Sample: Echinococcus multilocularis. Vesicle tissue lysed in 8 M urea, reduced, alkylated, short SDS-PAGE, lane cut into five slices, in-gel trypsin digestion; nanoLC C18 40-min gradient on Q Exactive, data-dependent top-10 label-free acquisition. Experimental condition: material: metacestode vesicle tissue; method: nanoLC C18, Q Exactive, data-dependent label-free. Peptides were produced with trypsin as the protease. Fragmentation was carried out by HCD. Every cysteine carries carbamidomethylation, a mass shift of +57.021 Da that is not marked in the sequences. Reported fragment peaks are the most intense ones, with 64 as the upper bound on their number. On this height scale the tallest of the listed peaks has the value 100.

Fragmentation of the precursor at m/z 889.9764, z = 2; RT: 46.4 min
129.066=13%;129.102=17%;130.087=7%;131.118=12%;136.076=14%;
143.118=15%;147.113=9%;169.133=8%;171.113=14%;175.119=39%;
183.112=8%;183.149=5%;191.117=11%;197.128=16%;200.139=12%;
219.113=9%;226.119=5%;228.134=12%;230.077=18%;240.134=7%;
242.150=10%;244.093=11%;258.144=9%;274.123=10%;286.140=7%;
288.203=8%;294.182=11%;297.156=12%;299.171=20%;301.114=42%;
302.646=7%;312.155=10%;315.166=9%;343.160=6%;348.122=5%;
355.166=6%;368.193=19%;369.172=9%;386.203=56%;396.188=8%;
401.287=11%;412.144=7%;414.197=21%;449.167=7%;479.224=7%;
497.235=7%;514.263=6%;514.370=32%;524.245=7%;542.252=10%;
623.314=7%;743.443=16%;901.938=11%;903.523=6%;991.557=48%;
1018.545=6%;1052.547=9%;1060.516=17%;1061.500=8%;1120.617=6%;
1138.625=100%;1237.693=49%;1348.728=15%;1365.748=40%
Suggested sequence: AGDGIQVFTFNDILIR [near certain, 99%]
Mods: none
Calculated monoisotopic mass: 1777.9363 Da
Mass error: +1.1 ppm
Share of listed intensity explained: 67%
Bonds covered: 12 of 15
Protein match: long-chain-fatty-acid--CoA ligase (EmuJ_000078800, A0A087VXW2)
Organism: Echinococcus multilocularis
Residues whose order the peaks leave open: A1-G2, T9-F10, N11-D12
Identified fragments: y1 (175.119) | y2 (288.203) | y3 (401.287) | y4 (514.370) | y6 (743.443) | y8 (991.557) | y9 (1138.625) | y10 (1237.693) | y11 (1365.748) | b2 (129.066) | b3 (244.093) | b4 (301.114) | b5 (414.197) | b6 (542.252) | y9-H2O (1120.617) | y11-NH3 (1348.728) | b5-H2O (396.188) | b6-H2O (524.245) | b7-H2O (623.314) | a5 (386.203) | a6 (514.263) | internal-GI-CO (143.118) | internal-GI (171.113) | internal-QV-CO (200.139) | internal-QV (228.134) | internal-ND (230.077) | internal-IQ (242.150) | internal-DGI (286.140) | internal-GIQ (299.171) | internal-NDI (343.160)